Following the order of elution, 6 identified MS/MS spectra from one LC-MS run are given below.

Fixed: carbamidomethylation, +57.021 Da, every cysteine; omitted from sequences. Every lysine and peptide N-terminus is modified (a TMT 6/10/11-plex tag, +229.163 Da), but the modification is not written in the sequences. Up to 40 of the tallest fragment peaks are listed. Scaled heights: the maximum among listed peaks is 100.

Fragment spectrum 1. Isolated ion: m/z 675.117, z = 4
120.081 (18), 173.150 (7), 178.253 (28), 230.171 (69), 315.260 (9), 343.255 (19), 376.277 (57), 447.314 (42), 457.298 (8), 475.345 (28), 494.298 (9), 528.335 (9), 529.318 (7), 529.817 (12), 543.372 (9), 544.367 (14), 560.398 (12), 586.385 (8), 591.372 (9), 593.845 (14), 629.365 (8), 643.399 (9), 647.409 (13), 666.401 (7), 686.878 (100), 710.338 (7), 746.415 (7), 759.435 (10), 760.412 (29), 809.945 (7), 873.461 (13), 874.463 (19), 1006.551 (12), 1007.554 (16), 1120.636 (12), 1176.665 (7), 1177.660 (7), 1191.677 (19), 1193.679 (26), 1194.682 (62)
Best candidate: AKEAEAAGADFVGAEDM[+15.9949]IAK, probability 99%
Observed mass: 2696.439 Da
Assigned peaks:
376.277 → y1 +K
447.314 → y2 +A
560.398 → y3 +I
494.298 → b5²⁺
529.817 → b6²⁺ +A
593.845 → b8²⁺ +AG
629.365 → b9²⁺ +A
686.878 → b10²⁺ +D
760.412 → b11²⁺ +F
809.945 → b12²⁺ +V
543.372 → y3-NH3
120.081 → imm(F)
230.171 → tag ion

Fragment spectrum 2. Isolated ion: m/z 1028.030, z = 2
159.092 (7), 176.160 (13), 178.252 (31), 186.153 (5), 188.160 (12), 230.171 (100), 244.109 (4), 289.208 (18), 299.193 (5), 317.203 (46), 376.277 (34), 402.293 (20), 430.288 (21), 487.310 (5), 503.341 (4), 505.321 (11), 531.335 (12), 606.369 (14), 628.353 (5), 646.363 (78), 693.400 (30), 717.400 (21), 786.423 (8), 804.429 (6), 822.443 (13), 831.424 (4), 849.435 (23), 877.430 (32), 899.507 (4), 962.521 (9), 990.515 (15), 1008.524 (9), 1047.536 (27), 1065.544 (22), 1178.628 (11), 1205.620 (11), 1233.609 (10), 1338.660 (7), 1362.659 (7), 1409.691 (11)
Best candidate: SITDACLGWESTEK, probability 99%
Observed mass: 2054.045 Da
Assigned peaks:
376.277 → y1 +K
505.321 → y2 +E
606.369 → y3 +T
693.400 → y4 +S
822.443 → y5 +E
1008.524 → y6 +W
1065.544 → y7 +G
1178.628 → y8 +L
1338.660 → y9 +C
1409.691 → y10 +A
317.203 → b1 +S
430.288 → b2 +I
531.335 → b3 +T
646.363 → b4 +D
717.400 → b5 +A
877.430 → b6 +C
990.515 → b7 +L
1047.536 → b8 +G
1233.609 → b9 +W
1362.659 → b10 +E
487.310 → y2-H2O
804.429 → y5-H2O
628.353 → b4-H2O
289.208 → a1
402.293 → a2
503.341 → a3
849.435 → a6
962.521 → a7
1205.620 → a9
244.109 → GW internal
159.092 → imm(W)
230.171 → tag ion

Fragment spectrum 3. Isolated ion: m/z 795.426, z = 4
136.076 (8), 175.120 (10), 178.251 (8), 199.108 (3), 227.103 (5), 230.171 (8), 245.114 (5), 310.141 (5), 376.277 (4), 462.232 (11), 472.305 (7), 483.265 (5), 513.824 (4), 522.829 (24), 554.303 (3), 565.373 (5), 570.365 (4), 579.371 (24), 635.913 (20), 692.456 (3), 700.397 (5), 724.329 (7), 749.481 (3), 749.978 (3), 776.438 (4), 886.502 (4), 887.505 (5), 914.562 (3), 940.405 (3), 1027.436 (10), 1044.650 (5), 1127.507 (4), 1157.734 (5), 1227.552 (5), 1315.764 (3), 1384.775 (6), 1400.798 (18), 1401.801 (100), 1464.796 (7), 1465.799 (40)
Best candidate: KAGVETIIINNNPETVSTDFDTADR, probability 99%
Observed mass: 3177.675 Da
Assigned peaks:
175.120 → y1 +R
462.232 → y4 +TAD
724.329 → y6 +FD
940.405 → y8 +TD
1027.436 → y9 +S
1227.552 → y11 +TV
472.305 → b5²⁺
1044.650 → b6 +T
522.829 → b6²⁺
1157.734 → b7 +I
579.371 → b7²⁺
635.913 → b8²⁺ +I
692.456 → b9²⁺ +I
749.481 → b10²⁺ +N
513.824 → b6-H2O²⁺
570.365 → b7-H2O²⁺
230.171 → tag ion
749.978 → b10²⁺ 13C

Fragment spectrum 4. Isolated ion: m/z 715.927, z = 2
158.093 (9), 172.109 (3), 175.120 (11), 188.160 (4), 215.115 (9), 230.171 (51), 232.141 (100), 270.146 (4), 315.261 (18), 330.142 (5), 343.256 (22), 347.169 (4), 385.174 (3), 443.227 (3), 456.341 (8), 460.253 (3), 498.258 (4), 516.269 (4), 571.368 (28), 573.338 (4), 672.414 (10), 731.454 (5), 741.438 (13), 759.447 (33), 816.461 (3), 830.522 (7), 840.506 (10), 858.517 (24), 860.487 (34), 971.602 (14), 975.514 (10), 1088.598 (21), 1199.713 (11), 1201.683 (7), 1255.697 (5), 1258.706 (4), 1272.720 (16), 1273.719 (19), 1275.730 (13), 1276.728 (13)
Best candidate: ILDTSVIIDGR, probability 99%
Observed mass: 1429.839 Da
Assigned peaks:
175.120 → y1 +R
232.141 → y2 +G
347.169 → y3 +D
460.253 → y4 +I
573.338 → y5 +I
860.487 → y8 +TSV
975.514 → y9 +D
1088.598 → y10 +L
343.256 → b1 +I
456.341 → b2 +L
571.368 → b3 +D
672.414 → b4 +T
759.447 → b5 +S
858.517 → b6 +V
971.602 → b7 +I
1199.713 → b9 +ID
158.093 → y1-NH3
215.115 → y2-NH3
330.142 → y3-NH3
443.227 → y4-NH3
741.438 → b5-H2O
840.506 → b6-H2O
315.261 → a1
731.454 → a5
830.522 → a6
230.171 → tag ion

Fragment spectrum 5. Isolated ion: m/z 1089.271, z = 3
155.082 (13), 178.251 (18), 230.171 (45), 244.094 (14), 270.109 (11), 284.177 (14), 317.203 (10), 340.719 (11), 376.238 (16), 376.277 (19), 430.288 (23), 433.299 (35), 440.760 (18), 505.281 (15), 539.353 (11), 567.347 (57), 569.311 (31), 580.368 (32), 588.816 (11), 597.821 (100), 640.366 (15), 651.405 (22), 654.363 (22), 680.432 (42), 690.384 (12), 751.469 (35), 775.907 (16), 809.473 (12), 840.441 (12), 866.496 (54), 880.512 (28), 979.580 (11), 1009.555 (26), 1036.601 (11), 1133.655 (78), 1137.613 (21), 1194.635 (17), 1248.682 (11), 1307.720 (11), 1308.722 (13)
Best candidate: SIHLAEEQGLAGDQIIIDPGIGGTAFGK, probability 99%
Observed mass: 3264.791 Da
Assigned peaks:
376.277 → y1 +K
433.299 → y2 +G
580.368 → y3 +F
651.405 → y4 +A
809.473 → y6 +GT
866.496 → y7 +G
979.580 → y8 +I
1036.601 → y9 +G
1133.655 → y10 +P
1248.682 → y11 +D
317.203 → b1 +S
430.288 → b2 +I
567.347 → b3 +H
284.177 → b3²⁺
680.432 → b4 +L
340.719 → b4²⁺
751.469 → b5 +A
376.238 → b5²⁺
880.512 → b6 +E
440.760 → b6²⁺
1009.555 → b7 +E
505.281 → b7²⁺
1137.613 → b8 +Q
569.311 → b8²⁺
1194.635 → b9 +G
597.821 → b9²⁺
1307.720 → b10 +L
654.363 → b10²⁺
775.907 → b13²⁺ +AGD
588.816 → b9-H2O²⁺
539.353 → a3
155.082 → PG internal
244.094 → DQ internal
270.109 → DPG internal
230.171 → tag ion
1308.722 → b10 13C

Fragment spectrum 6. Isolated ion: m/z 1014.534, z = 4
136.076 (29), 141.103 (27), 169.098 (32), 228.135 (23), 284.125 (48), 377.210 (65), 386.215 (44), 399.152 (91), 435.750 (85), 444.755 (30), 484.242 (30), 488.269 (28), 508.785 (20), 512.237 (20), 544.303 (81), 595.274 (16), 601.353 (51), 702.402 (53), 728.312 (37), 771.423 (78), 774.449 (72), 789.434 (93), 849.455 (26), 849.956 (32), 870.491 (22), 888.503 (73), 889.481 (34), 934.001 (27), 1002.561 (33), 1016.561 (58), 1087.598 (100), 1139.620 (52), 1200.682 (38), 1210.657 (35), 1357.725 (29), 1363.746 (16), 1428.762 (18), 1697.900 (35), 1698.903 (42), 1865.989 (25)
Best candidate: NGSITSVQAIYVPADDLTDPAPATAFAHLDATTVLNR, probability 99%
Observed mass: 4054.107 Da
Assigned peaks:
774.449 → y7
889.481 → y8 +D
1002.561 → y9 +L
1139.620 → y10 +H
1210.657 → y11 +A
1357.725 → y12 +F
1428.762 → y13 +A
1697.900 → y16 +PAT
849.455 → y16²⁺
1865.989 → y18 +PA
488.269 → b3 +NGS
601.353 → b4 +I
702.402 → b5 +T
789.434 → b6 +S
888.503 → b7 +V
1016.561 → b8 +Q
1087.598 → b9 +A
1200.682 → b10 +I
1363.746 → b11 +Y
771.423 → b6-H2O
870.491 → b7-H2O
141.103 → PA-CO internal
169.098 → PA internal
228.135 → VQ internal
284.125 → PAD internal
399.152 → PADD internal
512.237 → PADDL internal
136.076 → imm(Y)
849.956 → y16²⁺ 13C
1698.903 → y16 13C

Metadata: Sample from Desulfitobacterium hafniense DCB-2. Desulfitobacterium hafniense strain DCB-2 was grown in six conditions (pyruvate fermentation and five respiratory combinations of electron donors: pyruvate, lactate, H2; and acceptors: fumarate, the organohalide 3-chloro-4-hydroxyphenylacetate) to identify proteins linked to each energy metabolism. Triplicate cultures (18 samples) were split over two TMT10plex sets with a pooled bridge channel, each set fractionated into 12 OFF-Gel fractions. Cell pellets sonicated, SDS-solubilised, FASP digestion with Lys-C/trypsin, TMT10plex labelling, pooled, OFF-Gel fractionation into 12 fractions; nano RP C18 LC on Orbitrap Fusion Lumos, top-speed DDA with HCD. Conditions of this sample: strain: DCB-2; material: cells; extract: OFF-Gel peptide fraction; fraction: 01. Digestion: trypsin. Acquisition: HCD on Orbitrap Fusion Lumos.